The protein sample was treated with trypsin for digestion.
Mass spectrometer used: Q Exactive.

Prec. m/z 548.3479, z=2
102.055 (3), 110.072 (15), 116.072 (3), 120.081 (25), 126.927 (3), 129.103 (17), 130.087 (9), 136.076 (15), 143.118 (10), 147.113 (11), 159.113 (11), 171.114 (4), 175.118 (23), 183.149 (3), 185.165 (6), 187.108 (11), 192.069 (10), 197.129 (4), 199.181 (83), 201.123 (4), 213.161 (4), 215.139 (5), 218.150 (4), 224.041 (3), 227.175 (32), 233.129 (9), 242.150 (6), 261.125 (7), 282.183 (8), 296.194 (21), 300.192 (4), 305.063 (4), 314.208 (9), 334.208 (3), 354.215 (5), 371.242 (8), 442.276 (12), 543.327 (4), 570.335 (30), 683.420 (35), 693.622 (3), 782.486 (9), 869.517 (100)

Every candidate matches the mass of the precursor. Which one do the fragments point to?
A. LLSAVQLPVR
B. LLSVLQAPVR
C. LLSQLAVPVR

Answer B: LLSVLQAPVR. b and y ions that find a matching peak: 6 for A, 9 for B and 6 for C.

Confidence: high
Interpreted peaks: 869.517 (y8+); 199.181 (a2+); 683.420 (y6+); 227.175 (b2+); 570.335 (y5+); 175.118 (y1+); 296.194 (b3-H2O+); 442.276 (y4+); 187.108 (SV internal); 159.113 (SV-CO internal); 782.486 (y7+); 314.208 (b3+); 371.242 (y3+); 282.183 (LSV-H2O internal); 185.165 (VL-CO internal); 242.150 (LQ internal); 354.215 (y3-NH3+); 197.129 (PV internal); 300.192 (LSV internal); 201.123 (LS internal); 213.161 (VL internal)